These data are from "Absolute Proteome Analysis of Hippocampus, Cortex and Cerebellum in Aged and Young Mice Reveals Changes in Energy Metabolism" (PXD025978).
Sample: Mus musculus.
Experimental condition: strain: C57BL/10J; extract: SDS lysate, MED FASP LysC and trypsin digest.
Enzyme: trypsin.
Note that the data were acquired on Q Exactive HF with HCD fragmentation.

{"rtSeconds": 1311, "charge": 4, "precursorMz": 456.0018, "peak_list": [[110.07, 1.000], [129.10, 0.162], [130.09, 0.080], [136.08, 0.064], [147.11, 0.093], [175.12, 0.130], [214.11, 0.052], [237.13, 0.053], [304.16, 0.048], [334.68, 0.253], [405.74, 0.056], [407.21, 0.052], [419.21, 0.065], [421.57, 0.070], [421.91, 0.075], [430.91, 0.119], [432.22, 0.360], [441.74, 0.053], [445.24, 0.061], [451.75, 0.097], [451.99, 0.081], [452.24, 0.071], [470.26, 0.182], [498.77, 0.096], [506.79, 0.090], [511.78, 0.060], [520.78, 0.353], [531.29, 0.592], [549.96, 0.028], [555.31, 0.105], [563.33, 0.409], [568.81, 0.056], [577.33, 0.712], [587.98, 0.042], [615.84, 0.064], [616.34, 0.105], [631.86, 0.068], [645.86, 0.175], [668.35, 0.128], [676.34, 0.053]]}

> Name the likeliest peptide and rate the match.
RAIRGQQETLHVQER
Conf.: 99%
Lower-ranked matches: none in contention

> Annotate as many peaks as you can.
y1 175.12; y2 304.16; y3 432.22; y4 531.29; y5 668.35; y5++ 334.68; y7++ 441.74; b7++ 405.74; b8++ 470.26; b9++ 520.78; b10++ 577.33; b11++ 645.86; b11+++ 430.91; b9-H2O++ 511.78; b10-NH3++ 568.81; p-NH3++++ 451.75; internal-HV 237.13; Imm-H 110.07

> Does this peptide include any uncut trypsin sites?
Yes: after R1 and R4 (2 in all).

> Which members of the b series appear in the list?
b7, b8, b9, b10 and b11.

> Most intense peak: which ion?
Identity of m/z 110.07: Imm-H - the immonium ion of histidine.

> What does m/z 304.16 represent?
The signal at m/z 304.16 is annotated y2: the last 2 residues (ER), charge 1+.